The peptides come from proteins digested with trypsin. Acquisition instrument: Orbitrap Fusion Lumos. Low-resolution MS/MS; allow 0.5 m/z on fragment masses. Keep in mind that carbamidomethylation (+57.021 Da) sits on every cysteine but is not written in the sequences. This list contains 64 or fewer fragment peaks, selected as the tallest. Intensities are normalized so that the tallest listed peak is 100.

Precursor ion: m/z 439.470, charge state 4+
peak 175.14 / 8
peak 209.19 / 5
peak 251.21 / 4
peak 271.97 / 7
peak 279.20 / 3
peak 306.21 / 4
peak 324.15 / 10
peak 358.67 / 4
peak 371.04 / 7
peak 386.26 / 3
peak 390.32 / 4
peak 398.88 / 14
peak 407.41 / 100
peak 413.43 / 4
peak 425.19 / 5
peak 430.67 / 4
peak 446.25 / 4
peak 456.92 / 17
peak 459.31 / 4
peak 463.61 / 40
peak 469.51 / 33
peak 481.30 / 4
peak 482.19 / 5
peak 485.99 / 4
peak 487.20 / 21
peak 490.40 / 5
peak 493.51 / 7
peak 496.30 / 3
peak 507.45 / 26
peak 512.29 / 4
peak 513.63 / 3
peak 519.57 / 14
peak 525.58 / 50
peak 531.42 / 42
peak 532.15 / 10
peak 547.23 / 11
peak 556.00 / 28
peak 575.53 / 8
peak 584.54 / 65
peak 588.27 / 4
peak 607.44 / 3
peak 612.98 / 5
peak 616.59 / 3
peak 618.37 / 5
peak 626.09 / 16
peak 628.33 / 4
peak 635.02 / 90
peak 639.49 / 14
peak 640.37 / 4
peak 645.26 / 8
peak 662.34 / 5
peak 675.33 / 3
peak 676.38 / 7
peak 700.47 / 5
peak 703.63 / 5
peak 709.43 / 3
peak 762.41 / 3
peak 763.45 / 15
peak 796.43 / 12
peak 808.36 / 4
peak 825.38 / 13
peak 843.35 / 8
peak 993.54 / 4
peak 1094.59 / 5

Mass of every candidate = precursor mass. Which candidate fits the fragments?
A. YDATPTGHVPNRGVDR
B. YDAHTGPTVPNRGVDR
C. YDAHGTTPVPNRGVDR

The answer is YDAHTGPTVPNRGVDR, option B. Per candidate, the matched b and y ions number 13 for A, 21 for B and 17 for C.

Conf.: almost certain
Peak identities:
m/z 175.14: y_1
m/z 251.21: a_2
m/z 279.20: b_2
m/z 407.41: y_7²⁺
m/z 446.25: y_4
m/z 456.92: y_8²⁺
m/z 469.51: y_13³⁺
m/z 487.20: b_4
m/z 507.45: y_9²⁺
m/z 531.42: y_15³⁺
m/z 547.23: y_10-H2O²⁺ or y_10-NH3²⁺
m/z 556.00: y_10²⁺
m/z 584.54: y_11²⁺
m/z 588.27: b_5
m/z 626.09: y_12-H2O²⁺
m/z 635.02: y_12²⁺
m/z 645.26: b_6
m/z 703.63: y_13²⁺
m/z 796.43: y_15²⁺ or y_7-NH3
m/z 825.38: b_8-H2O
m/z 843.35: b_8